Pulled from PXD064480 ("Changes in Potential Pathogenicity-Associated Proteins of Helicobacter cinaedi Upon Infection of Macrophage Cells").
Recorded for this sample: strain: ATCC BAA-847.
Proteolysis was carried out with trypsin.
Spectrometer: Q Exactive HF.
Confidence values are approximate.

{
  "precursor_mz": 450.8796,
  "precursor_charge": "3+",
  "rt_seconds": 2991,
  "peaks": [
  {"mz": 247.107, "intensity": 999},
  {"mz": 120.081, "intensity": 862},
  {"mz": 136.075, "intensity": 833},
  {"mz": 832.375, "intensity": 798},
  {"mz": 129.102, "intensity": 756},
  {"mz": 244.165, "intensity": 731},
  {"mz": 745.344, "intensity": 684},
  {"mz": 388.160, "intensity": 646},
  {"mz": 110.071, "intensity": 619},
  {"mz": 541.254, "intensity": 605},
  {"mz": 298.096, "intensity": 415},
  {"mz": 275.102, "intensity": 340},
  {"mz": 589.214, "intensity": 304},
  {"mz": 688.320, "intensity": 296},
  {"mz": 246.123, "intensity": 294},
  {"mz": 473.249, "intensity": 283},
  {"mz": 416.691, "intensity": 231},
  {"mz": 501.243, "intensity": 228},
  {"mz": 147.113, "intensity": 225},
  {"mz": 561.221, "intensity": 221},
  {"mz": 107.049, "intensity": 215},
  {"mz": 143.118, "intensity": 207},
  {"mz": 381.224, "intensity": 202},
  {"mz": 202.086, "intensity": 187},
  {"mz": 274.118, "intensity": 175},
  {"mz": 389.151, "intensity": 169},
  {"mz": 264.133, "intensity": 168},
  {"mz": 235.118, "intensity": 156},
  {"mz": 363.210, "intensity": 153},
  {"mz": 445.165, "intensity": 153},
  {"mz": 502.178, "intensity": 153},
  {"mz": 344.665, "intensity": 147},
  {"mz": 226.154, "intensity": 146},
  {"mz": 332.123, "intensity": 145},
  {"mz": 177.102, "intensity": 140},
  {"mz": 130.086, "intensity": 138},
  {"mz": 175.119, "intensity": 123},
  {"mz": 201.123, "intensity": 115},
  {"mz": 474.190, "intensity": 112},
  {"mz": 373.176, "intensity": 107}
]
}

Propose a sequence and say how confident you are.
QYGGISGFC(cam)HPK
Conf.: 0.99

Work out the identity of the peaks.
immonium H 110.071
immonium F 120.081
y(1)-18 129.102
y(1)-17 130.086
immonium Y 136.075
y(1) 147.113
internal-IS 201.123
y(2)-18 226.154
internal-HP 235.118
y(2) 244.165
a(2) 264.133
b(2)-18 274.118
b(2)-17 275.102
internal-C(cam)H 298.096
b(3)-17 332.123
y(5)^2 344.665
y(6)^2 373.176
y(3) 381.224
b(4)-18 388.160
y(7)^2 416.691
internal-FC(cam)H 445.165
b(5)-18 501.243
y(4) 541.254
y(5) 688.320
y(6) 745.344
y(7) 832.375

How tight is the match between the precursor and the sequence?
By calculation the m/z is 450.8802, which means an error of -1.2 ppm.

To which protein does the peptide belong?
1-deoxy-D-xylulose-5-phosphate synthase (dxs, A0AAI8ML58), residues 113 to 124.